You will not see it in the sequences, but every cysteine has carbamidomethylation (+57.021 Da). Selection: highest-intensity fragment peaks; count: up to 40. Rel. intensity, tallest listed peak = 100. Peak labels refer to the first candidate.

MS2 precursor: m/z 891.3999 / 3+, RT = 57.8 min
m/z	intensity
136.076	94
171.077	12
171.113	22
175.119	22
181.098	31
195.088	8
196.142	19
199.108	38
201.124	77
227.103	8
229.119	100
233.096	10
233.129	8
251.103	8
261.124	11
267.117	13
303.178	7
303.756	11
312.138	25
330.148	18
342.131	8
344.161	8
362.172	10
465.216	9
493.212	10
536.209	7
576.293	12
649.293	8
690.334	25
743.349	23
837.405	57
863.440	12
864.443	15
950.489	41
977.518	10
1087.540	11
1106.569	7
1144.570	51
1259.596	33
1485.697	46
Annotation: 175.119: y(1); 303.178: y(2); 576.293: y(4); 690.334: y(5); 837.405: y(6); 950.489: y(7); 1087.540: y(8); 1144.570: y(9); 1259.596: y(10); 1485.697: y(12); 743.349: y(12)++; 229.119: b(2); 201.124: a(2); 171.113: int PT-CO; 181.098: int PT-H2O; 195.088: int GH; 199.108: int PT; 227.103: int PE; 233.096: int TM; 233.129: int YP-CO; 251.103: int YS; 261.124: int YP; 312.138: int PTM-H2O; 330.148: int PTM; 342.131: int DPE; 344.161: int YPT-H2O; 362.172: int YPT; 493.212: int YPTM; 536.209: int PEN[Deamidated]GH; 649.293: int PEN[Deamidated]GHL; 136.076: imm(Y)
Best candidate: VEYPTMYSTDPEN[Deamidated]GHLFNCIQR (confidence 99%)
Modifications: deamidation on N13
Calculated monoisotopic mass: 2671.1683 Da
Intensity explained: 88%
Bond coverage: 11 of 21
Organism: Equus caballus

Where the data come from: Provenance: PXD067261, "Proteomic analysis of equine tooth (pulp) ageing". Material from Equus caballus was analysed. Experimental condition: material: dental pulp of cheek tooth; extract: guanidine hydrochloride extract. The protease used was trypsin. Run on Q Exactive HF.